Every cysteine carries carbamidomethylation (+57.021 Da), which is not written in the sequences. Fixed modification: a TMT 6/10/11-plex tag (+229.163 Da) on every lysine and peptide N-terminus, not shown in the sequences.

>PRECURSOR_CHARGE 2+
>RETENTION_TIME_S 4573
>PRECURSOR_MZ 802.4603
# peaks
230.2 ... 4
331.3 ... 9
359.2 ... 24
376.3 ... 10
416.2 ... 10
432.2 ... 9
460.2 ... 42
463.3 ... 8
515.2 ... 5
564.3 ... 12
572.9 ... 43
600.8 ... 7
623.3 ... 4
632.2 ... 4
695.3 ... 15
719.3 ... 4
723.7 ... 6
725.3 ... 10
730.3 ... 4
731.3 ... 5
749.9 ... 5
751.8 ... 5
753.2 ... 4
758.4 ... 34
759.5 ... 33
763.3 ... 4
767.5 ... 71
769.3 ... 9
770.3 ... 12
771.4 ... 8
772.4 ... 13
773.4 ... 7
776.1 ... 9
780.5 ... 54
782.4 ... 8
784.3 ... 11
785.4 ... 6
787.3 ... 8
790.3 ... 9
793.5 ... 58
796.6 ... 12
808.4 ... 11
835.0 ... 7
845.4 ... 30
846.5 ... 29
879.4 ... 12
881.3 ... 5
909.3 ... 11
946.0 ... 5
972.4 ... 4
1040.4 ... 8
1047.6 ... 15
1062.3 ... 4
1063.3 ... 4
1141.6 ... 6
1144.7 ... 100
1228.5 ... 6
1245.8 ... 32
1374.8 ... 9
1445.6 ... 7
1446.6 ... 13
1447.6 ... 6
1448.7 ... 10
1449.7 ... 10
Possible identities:
- ETPPAALMTSK, 0.99
Molecular formula: C65[13C]8H124N14[15N]2O21S
Share of listed intensity explained: 49%
Protein: Protein PRRC2A (Prrc2a, Q7TSC1)
Fragment annotation: a1 = 331.3 | b1 = 359.2 | y1 = 376.3 | a2 = 432.2 | b2 = 460.2 | y2 = 463.3 | y3 = 564.3 | y9^2+ = 572.9 | y10^2+ = 623.3 | y4 = 695.3 | b5 = 725.3 | y5-H2O = 790.3 | precursor-H2O^2+ = 793.5 | b6 = 796.6 | y5 = 808.4 | y6 = 879.4 | b7 = 909.3 | b8 = 1040.4 | y8 = 1047.6 | b9 = 1141.6 | y9 = 1144.7 | b10 = 1228.5 | y10 = 1245.8

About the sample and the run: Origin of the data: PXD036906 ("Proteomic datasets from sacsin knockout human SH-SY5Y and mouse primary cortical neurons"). Material from Mus musculus was analysed. Proteins were proteolysed with trypsin. The method of fragmentation was CID. Low-resolution MS/MS; allow 0.5 m/z on fragment masses.